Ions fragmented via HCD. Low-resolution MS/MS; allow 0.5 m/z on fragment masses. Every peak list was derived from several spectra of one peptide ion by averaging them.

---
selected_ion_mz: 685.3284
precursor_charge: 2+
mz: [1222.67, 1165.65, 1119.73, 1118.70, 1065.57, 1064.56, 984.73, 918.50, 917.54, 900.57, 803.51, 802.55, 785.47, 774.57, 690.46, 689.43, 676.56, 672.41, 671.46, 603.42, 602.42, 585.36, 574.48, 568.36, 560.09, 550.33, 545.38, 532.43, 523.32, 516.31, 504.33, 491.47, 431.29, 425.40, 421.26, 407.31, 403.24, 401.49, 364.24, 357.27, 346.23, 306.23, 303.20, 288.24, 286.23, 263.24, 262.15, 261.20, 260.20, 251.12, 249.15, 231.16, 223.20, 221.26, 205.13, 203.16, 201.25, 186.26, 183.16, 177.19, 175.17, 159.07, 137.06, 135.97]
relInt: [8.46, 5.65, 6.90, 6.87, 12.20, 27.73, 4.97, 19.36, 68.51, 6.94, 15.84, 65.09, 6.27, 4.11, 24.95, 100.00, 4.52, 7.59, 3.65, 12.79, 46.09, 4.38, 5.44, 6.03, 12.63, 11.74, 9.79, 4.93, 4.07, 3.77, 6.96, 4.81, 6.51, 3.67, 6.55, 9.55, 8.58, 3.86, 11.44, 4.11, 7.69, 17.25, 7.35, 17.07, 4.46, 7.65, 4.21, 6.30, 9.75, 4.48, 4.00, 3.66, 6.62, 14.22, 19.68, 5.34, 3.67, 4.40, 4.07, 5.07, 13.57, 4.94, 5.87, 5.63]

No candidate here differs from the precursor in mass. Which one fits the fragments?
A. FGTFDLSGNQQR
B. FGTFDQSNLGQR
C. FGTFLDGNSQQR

Answer: A, FGTFDLSGNQQR. The counts of b and y ions that match are 16 for A, 12 for B and 11 for C.

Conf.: firm, 99%
Ion assignments: y1 175.17, y2 303.20, y3 431.29, y4 545.38, y5 602.42, y6 689.43, y7 802.55, y8 917.54, y9 1064.56, y10 1165.65, y11 1222.67, b2 205.13, b3 306.23, b5 568.36, y2-17 286.23, y5-17 585.36, y6-18 671.46, y6-17 672.41, y7-17 785.47, y8-17 900.57, b3-18 288.24, b5-18 550.33, a2 177.19, a4 425.40, parent-18(2+) 676.56, y5 iso1 603.42, y6 iso1 690.46, y7 iso1 803.51, y8 iso1 918.50, y9 iso1 1065.57